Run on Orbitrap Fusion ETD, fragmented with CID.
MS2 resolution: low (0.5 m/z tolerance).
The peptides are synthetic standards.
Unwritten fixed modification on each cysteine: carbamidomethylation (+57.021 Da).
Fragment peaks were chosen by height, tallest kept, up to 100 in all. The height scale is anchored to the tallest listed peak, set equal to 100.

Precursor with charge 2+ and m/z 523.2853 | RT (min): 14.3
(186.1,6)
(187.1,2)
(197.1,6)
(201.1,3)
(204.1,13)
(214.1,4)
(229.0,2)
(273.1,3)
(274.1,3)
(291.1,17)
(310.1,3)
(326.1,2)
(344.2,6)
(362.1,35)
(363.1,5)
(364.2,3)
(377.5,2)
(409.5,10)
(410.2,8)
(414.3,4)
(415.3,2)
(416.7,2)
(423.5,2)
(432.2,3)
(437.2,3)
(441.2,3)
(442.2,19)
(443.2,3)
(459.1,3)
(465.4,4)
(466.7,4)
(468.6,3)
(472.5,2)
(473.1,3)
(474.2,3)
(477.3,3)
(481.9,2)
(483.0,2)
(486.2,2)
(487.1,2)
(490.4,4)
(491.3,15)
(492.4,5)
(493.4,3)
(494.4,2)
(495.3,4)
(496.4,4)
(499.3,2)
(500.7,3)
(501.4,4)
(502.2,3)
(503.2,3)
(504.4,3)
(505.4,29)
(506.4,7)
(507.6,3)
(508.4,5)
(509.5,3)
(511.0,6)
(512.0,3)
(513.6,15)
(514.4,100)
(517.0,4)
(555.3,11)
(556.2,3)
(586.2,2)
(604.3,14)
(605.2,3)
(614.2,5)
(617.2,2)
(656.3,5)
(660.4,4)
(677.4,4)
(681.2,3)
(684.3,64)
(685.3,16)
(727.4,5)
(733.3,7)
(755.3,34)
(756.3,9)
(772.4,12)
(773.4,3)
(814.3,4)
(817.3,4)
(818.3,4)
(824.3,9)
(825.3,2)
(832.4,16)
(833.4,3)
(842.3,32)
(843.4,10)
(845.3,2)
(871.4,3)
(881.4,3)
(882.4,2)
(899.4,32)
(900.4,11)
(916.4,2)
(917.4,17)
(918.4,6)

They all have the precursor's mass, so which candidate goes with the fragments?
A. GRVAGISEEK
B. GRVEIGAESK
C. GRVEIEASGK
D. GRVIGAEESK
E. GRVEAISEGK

GRVEIEASGK, option C. Matched b and y ions by option: 9 for A, 11 for B, 16 for C, 9 for D and 11 for E.

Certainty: very strong
Ions assigned: y2 at 204.1, y3 at 291.1, y4 at 362.1, y5 at 491.3, y6 at 604.3, y7 at 733.3, y8 at 832.4, b2 at 214.1, b4 at 442.2, b5 at 555.3, b6 at 684.3, b7 at 755.3, b8 at 842.3, b9 at 899.4, y3-H2O at 273.1, y3-NH3 at 274.1, y4-H2O at 344.2, y5-H2O at 473.1, y5-NH3 at 474.2, y6-H2O at 586.2, b2-NH3 at 197.1, b8-H2O at 824.3, b9-H2O at 881.4, precursor-H2O²⁺ at 514.4, y4 iso1 at 363.1, b4 iso1 at 443.2, y5 iso1 at 492.4, b5 iso1 at 556.2, y6 iso1 at 605.2, b6 iso1 at 685.3, b7 iso1 at 756.3, y8 iso1 at 833.4, b8 iso1 at 843.4, b9 iso1 at 900.4